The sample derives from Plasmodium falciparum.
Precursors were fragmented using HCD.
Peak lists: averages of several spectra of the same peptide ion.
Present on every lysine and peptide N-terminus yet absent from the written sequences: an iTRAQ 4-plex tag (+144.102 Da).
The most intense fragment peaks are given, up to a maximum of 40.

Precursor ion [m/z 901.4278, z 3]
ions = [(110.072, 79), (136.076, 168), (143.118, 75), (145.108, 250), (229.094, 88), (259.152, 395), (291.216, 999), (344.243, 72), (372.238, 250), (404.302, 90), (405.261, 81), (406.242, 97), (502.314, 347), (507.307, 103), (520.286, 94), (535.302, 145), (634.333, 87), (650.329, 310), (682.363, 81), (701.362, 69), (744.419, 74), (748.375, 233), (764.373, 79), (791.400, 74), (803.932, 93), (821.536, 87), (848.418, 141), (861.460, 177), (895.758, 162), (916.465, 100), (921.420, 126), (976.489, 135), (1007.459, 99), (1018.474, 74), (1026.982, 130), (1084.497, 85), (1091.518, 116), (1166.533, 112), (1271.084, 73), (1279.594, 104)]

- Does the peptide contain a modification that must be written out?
  No.

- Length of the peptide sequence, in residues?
  19 amino acid residues.

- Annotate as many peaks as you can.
  y1 +K (291.216), y2 +D (406.242), y3 +N (520.286), y4 +N (634.333), y5 +N (748.375), y6 +I (861.460), y7 +D (976.489), y8 +D (1091.518), y9²⁺ +K (682.363), y11²⁺ +SM (791.400), y12²⁺ +N (848.418), y15²⁺ +NQD (1026.982), y16²⁺ +D (1084.497), b1 +N (259.152), b2 +L (372.238), b3 +Y (535.302), b4 +D (650.329), b5 +N (764.373), b7 +QD (1007.459), b13²⁺ (921.420), y15-NH3²⁺ (1018.474), a2 (344.243), a3 (507.307), prec-NH3³⁺ (895.758), int. NN (229.094), Y immonium (136.076), intact tag (145.108)

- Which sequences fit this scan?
  NLYDNQDNSMKDDINNNDK (prob. 0.99)

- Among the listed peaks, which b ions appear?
  b1, b2, b3, b4, b5, b7 and b13.

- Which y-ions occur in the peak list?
  y1, y2, y3, y4, y5, y6, y7, y8, y9, y11, y12, y15 and y16.

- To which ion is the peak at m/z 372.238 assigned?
  At m/z 372.238 the ion is b2, which denotes the first 2 residues (NL), charge 1+.